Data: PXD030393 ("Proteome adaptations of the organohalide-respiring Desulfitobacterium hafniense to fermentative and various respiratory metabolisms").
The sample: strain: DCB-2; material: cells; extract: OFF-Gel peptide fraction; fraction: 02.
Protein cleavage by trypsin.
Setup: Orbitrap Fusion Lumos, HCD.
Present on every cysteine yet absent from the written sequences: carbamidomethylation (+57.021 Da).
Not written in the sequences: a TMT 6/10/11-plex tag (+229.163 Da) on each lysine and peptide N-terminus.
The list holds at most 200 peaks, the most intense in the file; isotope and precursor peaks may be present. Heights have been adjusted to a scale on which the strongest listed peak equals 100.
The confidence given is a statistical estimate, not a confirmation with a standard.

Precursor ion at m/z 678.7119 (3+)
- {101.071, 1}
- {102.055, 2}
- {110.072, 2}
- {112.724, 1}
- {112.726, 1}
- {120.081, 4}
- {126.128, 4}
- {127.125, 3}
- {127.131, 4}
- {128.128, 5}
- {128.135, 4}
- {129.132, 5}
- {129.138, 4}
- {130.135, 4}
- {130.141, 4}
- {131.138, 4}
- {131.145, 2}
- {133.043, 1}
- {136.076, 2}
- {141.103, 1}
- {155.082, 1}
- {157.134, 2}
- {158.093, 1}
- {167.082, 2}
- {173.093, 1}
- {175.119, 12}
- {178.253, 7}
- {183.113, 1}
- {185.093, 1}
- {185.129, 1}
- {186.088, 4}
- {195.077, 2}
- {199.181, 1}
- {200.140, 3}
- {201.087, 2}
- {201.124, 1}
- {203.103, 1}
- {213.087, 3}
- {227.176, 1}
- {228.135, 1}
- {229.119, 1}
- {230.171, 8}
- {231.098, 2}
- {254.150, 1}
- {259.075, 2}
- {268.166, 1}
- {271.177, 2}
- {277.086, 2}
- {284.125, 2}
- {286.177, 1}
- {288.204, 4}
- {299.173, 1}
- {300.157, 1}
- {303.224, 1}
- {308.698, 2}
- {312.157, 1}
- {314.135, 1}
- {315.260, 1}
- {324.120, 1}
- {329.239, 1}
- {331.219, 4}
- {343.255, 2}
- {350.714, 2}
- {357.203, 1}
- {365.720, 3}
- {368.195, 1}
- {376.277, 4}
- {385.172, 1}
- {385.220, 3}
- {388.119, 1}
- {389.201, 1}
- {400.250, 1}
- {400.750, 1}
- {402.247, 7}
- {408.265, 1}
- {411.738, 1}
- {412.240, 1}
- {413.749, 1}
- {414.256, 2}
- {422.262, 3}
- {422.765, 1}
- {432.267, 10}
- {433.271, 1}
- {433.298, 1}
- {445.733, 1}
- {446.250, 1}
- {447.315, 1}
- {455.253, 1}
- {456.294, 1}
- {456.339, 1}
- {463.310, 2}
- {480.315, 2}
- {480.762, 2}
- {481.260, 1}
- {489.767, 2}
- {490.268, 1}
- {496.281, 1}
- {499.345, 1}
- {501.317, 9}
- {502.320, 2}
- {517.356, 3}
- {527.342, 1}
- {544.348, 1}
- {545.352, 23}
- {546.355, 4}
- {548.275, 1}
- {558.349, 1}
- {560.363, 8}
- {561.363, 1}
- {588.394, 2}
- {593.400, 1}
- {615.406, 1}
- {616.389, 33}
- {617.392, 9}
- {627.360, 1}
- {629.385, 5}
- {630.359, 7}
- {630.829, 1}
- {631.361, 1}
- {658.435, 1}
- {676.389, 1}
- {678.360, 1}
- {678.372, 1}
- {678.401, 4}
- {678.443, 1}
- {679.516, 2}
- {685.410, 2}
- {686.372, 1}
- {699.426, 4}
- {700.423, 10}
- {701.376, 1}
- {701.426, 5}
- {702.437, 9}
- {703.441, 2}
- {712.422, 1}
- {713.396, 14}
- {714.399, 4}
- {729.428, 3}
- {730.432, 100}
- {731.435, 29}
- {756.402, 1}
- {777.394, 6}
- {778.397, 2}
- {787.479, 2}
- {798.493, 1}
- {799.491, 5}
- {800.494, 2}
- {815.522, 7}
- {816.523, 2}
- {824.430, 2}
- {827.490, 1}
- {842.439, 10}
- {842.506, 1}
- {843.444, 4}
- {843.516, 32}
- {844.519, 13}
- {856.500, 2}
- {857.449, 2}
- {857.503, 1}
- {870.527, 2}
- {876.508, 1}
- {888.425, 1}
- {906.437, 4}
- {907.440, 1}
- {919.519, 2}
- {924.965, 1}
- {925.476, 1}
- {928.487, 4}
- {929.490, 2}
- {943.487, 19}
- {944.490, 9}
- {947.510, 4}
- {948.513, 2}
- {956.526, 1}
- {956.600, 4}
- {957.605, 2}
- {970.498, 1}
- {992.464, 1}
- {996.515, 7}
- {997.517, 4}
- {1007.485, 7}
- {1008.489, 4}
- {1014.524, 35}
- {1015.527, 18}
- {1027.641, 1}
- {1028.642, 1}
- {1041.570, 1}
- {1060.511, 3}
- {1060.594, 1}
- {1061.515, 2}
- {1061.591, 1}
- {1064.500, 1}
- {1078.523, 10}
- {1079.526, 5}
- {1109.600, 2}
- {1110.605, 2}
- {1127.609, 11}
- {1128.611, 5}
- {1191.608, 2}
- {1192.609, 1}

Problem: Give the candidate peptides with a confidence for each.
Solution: TTLANIIATEM[Oxidation]EVNIR
Confidence: almost certain

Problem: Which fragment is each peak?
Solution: 102.055: Imm-E, 126.128: tag reporter, 127.125: tag reporter, 127.131: tag reporter, 128.128: tag reporter, 128.135: tag reporter, 129.132: tag reporter, 129.138: tag reporter, 130.135: tag reporter, 130.141: tag reporter, 131.138: tag reporter, 131.145: tag reporter, 155.082: int. AT-H2O, 157.134: int. LA-CO, 158.093: y1-NH3, 173.093: int. AT, 175.119: y1, 185.129: int. LA, 186.088: int. AN, 199.181: int. II-CO, 200.140: int. NI-CO, 201.124: int. EV-CO, 203.103: int. TE-CO, 213.087: int. TE-H2O, 227.176: int. II, 228.135: int. NI, 229.119: int. EV, 230.171: cleaved tag, 231.098: int. TE, 259.075: int. EM[Oxidation]-H2O, 268.166: int. TLA-H2O, 271.177: y2-NH3, 277.086: int. EM[Oxidation], 286.177: int. TLA, 288.204: y2, 299.173: int. LAN, 303.224: a1, 331.219: b1, 357.203: y6-CH4SO++, 385.220: y3-NH3, 389.201: y6++, 402.247: y3, 414.256: b2-H2O, 432.267: b2, 433.271: b2 M+1, 501.317: y4, 502.320: y4 M+1, 517.356: a3, 527.342: b3-H2O, 545.352: b3, 546.355: b3 M+1, 588.394: a4, 616.389: b4, 617.392: b4 M+1, 630.359: y5, 631.361: y5 M+1, 702.437: a5, 703.441: a5 M+1, 712.422: b5-H2O, 713.396: y6-CH4SO, 714.399: y6-CH4SO M+1, 730.432: b5, 731.435: b5 M+1, 777.394: y6, 778.397: y6 M+1, 815.522: a6, 816.523: a6 M+1, 842.439: y7-CH4SO, 843.444: y7-CH4SO M+1, 843.516: b6, 844.519: b6 M+1, 888.425: y7-H2O, 906.437: y7, 907.440: y7 M+1, 943.487: y8-CH4SO, 944.490: y8-CH4SO M+1, 956.600: b7, 957.605: b7 M+1, 1007.485: y8, 1008.489: y8 M+1, 1014.524: y9-CH4SO, 1015.527: y9-CH4SO M+1, 1027.641: b8, 1028.642: b8 M+1, 1060.511: y9-H2O, 1061.515: y9-H2O M+1, 1078.523: y9, 1079.526: y9 M+1, 1127.609: y10-CH4SO, 1128.611: y10-CH4SO M+1, 1191.608: y10, 1192.609: y10 M+1

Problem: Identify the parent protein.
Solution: Holliday junction branch migration complex subunit RuvB (ruvB, B8FQV5), residues 66 to 81.

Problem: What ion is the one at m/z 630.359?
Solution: m/z 630.359, ion y5, the last 5 residues (EVNIR), charge 1+.